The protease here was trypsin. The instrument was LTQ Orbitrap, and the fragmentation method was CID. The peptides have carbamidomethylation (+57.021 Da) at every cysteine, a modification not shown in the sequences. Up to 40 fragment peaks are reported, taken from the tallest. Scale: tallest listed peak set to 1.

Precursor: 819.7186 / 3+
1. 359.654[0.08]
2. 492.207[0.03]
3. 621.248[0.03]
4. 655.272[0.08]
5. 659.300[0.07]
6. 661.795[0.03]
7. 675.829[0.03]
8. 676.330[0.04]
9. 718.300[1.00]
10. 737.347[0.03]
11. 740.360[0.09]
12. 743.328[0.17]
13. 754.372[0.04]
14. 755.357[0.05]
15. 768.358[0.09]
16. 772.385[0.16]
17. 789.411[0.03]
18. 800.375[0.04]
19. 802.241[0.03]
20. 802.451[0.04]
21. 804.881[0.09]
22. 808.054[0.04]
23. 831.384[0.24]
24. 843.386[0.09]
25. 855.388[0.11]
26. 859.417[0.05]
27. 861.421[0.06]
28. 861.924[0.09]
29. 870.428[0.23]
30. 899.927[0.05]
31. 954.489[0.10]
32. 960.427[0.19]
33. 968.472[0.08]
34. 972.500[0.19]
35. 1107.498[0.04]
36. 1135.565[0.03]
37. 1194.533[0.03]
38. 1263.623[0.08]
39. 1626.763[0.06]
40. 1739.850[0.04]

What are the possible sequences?
TNQDTVLSIYQSFELPEDDSR
Chance of being right: 99%

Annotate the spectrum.
359.654 -> y_6++, 492.207 -> y_4, 621.248 -> y_5, 659.300 -> b_6, 661.795 -> y_11++, 718.300 -> y_6, 743.328 -> y_12++, 754.372 -> b_7-H2O, 755.357 -> b_7-NH3, 772.385 -> b_7, 831.384 -> y_7, 843.386 -> y_14++, 859.417 -> b_8, 899.927 -> y_15++, 954.489 -> b_9-H2O, 960.427 -> y_8, 972.500 -> b_9, 1107.498 -> y_9, 1135.565 -> b_10, 1194.533 -> y_10, 1263.623 -> b_11, 1626.763 -> b_14, 1739.850 -> b_15

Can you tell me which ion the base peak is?
That peak, m/z 718.300, is y_6: the last 6 residues (PEDDSR), charge 1+.

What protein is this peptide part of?
Thioredoxin (NCTC8317_01881, A0AB74Q5Q8), residues 23 to 43; number of other genes with the same peptide: 5.

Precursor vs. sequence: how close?
theoretical_mz=819.7187; error=-0.1 ppm.

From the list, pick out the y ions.
y4, y5, y6, y7, y8, y9, y10, y11, y12, y14 and y15.